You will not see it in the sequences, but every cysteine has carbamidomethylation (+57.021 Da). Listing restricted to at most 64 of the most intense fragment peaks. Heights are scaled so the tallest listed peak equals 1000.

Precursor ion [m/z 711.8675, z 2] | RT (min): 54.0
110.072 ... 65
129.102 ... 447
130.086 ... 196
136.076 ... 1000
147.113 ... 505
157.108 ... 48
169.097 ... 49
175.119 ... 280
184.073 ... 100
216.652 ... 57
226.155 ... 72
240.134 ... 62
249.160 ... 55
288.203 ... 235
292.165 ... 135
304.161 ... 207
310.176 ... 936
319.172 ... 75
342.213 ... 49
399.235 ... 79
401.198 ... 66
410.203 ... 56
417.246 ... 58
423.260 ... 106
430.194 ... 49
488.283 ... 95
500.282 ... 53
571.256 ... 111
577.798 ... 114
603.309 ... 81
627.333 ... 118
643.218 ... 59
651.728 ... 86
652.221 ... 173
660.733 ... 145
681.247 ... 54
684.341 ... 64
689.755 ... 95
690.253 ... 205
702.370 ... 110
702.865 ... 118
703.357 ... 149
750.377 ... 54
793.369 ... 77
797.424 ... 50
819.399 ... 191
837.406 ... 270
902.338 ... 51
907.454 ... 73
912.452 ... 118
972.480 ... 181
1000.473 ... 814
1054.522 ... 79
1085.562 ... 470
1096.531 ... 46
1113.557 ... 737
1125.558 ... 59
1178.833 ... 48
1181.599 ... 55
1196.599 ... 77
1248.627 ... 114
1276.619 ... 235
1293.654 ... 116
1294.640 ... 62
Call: RIETYSSYIYK
How sure: very high
Elemental formula: C66H99N15O20
Calculated monoisotopic mass: 1421.7191 Da
Mass error: +1.0 ppm
Share of listed intensity explained: 64%
Bonds covered: 7 of 10
Precursor neutral mass: 1421.720 Da
Order taken from the database: R1-E3, Y5-S6
Matched peaks:
imm(Y): 136.076
y2: 310.176
b8: 1000.473
b9: 1113.557
y1: 147.113
a9: 1085.562
y1-H2O: 129.102
b7: 837.406
b10: 1276.619
y1-NH3: 130.086
b7-H2O: 819.399
a8: 972.480
prec-NH3^2: 703.357
y2-H2O: 292.165
prec-H2O^2: 702.865
a10: 1248.627
y3: 423.260
b3: 399.235
b7-H2O^2: 410.203
b6: 750.377
b4: 500.282
b9-NH3: 1096.531

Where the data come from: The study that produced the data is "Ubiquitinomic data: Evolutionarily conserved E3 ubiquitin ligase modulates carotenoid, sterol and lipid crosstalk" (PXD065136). The sample was prepared from Phaffia rhodozyma. Recorded for this sample: strain: CBS 6938; material: cells; time: 12 h culture; extract: K-ε-GG ubiquitin remnant peptide enrichment. For digestion, trypsin was used. Precursors were fragmented using HCD; instrument: Q Exactive HF-X.